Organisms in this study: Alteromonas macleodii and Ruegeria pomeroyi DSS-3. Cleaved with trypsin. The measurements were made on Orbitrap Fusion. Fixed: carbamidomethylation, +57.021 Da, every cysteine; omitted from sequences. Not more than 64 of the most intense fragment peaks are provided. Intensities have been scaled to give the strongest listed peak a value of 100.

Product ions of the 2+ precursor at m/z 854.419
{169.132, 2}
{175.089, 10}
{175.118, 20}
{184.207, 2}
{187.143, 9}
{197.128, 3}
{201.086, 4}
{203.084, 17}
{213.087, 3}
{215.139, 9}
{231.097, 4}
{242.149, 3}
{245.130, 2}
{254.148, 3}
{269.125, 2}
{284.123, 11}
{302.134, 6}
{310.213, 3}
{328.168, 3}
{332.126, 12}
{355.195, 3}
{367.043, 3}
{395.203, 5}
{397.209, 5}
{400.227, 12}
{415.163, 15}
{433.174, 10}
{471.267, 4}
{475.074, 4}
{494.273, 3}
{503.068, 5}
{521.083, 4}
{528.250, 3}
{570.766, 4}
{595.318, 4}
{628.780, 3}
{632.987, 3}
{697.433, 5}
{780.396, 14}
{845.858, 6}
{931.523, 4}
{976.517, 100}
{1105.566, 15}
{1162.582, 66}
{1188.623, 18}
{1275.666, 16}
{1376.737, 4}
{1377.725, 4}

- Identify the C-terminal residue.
  R, that is, arginine.

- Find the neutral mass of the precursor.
  M = (m/z − 1.00728) × 2 = 1706.823 Da.

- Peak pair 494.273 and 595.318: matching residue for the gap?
  Between the peaks lies a gap of 101.045, matching threonine (T), for which the residue mass is 101.048.

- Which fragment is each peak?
  169.132: PV-CO internal
175.089: a_2
175.118: y_1
187.143: TL-CO internal
197.128: PV internal
201.086: AE internal
203.084: b_2
213.087: ET-H2O internal
215.139: TL internal
231.097: ET internal
254.148: PVG internal
284.123: GEP internal
302.134: AET internal
332.126: b_3
395.203: y_3
397.209: LGEP internal
415.163: b_4-H2O
433.174: b_4
494.273: y_4
528.250: b_5-H2O
595.318: y_5
780.396: y_7
976.517: y_9
1105.566: y_10
1162.582: y_11
1275.666: y_12

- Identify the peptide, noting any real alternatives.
  MAETLGEPVGQTVGYR - 99%

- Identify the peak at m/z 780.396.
  m/z 780.396 is y_7: the last 7 residues (GQTVGYR), charge 1+.

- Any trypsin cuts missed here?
  No.

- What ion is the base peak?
  The peak at m/z 976.517 is assigned to y_9, which represents the last 9 residues (PVGQTVGYR), charge 1+.

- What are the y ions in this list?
  y1, y3, y4, y5, y7, y9, y10, y11 and y12.